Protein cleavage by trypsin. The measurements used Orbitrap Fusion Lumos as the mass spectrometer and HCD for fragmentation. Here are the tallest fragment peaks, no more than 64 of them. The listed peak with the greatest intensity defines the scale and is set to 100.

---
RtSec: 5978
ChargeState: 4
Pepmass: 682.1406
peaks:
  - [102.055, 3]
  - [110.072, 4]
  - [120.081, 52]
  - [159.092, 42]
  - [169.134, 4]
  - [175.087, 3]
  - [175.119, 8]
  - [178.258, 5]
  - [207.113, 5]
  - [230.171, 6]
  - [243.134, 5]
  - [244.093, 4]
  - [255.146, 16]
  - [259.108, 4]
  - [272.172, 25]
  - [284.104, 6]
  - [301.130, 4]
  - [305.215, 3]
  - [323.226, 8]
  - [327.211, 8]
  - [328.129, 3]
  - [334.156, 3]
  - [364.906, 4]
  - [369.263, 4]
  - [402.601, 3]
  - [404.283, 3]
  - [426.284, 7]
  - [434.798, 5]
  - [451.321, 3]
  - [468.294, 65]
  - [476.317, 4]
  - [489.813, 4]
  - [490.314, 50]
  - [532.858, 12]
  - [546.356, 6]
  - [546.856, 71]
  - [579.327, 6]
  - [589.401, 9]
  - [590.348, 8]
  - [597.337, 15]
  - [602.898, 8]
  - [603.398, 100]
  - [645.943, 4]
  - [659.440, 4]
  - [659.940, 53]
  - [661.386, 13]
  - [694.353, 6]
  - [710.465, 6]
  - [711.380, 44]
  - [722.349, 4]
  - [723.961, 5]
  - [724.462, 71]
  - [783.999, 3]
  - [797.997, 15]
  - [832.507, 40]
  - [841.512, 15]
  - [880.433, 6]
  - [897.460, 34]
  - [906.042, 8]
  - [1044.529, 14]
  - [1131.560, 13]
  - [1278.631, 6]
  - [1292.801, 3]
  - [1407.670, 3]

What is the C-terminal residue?
R, arginine.

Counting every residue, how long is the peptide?
Its length is 17 residues.

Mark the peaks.
y1 +R	175.119
y2 +P	272.172
y4 +PV	468.294
y5 +E	597.337
y6 +N	711.380
y7 +W	897.460
y8 +F	1044.529
y9 +S	1131.560
y10 +F	1278.631
y11 +E	1407.670
b1++ +[TMTpro]-K[TMTpro]	369.263
b2++ +N	426.284
b3++ +Q	490.314
b4++ +L	546.856
b5++ +L	603.398
b6++ +L	659.940
b7++ +E	724.462
b8++ +F	797.997
b9++ +S	841.512
y2-NH3	255.146
y5-H2O	579.327
y6-NH3	694.353
y7-NH3	880.433
b9-H2O++	832.507
b10-H2O++	906.042
LE internal	243.134
NE internal	244.093
WN internal	301.130
FW internal	334.156
Imm-E	102.055
Imm-F	120.081
Imm-W	159.092
cleaved tag	305.215

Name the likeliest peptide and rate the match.
  [TMTpro]-K[TMTpro]NQLLLEFSFWNEPVPR (99%)

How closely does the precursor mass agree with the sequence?
Calculated m/z: 682.1385; error: +3.1 ppm.

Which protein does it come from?
Protein NipSnap homolog 2 (Nipsnap2, O55126), residues 160 to 176.

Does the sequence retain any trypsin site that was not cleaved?
The count is 1, after K1.

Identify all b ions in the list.
b1, b2, b3, b4, b5, b6, b7, b8 and b9.